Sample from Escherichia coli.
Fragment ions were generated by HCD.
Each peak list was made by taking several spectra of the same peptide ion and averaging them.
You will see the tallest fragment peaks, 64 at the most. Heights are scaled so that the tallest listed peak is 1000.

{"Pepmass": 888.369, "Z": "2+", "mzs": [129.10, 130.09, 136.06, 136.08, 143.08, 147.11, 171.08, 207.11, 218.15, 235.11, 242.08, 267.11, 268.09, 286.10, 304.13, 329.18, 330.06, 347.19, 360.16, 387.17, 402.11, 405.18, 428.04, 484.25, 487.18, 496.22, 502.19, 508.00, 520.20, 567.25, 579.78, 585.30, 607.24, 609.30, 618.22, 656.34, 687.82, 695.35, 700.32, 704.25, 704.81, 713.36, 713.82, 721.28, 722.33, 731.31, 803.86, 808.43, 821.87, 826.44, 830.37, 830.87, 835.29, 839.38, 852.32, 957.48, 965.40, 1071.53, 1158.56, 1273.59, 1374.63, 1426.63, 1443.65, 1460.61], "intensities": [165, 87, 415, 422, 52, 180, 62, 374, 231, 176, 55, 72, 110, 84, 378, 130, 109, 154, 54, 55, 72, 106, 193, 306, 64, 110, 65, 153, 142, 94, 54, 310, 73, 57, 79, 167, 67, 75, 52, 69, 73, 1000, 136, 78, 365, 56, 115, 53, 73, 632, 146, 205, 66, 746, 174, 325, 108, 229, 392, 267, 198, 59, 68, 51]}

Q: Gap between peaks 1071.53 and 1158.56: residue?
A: Spacing 87.03 -> serine (S), residue mass 87.03.

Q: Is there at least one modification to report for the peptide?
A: Yes, as follows: phosphorylation on S3.

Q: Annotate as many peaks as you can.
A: 147.11 -> y1 +K, 218.15 -> y2 +A, 347.19 -> y3 +E, 484.25 -> y4 +H, 585.30 -> y5 +T, 656.34 -> y6 +A, 713.36 -> y7 +G, 826.44 -> y8 +L, 957.48 -> y9 +M, 1071.53 -> y10 +N, 1158.56 -> y11 +S, 579.78 -> y11 2+, 1273.59 -> y12 +D, 1374.63 -> y13 +T, 687.82 -> y13 2+, 235.11 -> b2 +AY, 402.11 -> b3 +S[+79.9663], 129.10 -> y1-H2O, 130.09 -> y1-NH3, 329.18 -> y3-H2O, 695.35 -> y7-H2O, 808.43 -> y8-H2O, 1443.65 -> y14-H3PO4, 722.33 -> y14-H3PO4 2+, 803.86 -> y15-H3PO4 2+, 304.13 -> b3-H3PO4, 405.18 -> b4-H3PO4, 520.20 -> b5-H3PO4, 607.24 -> b6-H3PO4, 721.28 -> b7-H3PO4, 852.32 -> b8-H3PO4, 965.40 -> b9-H3PO4, 1460.61 -> b14-H3PO4, 207.11 -> a2, 839.38 -> p-H3PO4 2+, 267.11 -> HE internal, 136.08 -> imm. Y

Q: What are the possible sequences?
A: AYS[+79.9663]TDSNMLGATHEAK
Match confidence: almost certain

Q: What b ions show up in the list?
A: b2 and b3.

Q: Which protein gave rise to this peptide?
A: Argininosuccinate synthase (argG, P0A6E4), residues 190 to 205.

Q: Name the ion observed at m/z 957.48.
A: m/z 957.48 is due to y9, that is, the last 9 residues (MLGATHEAK), charge 1+.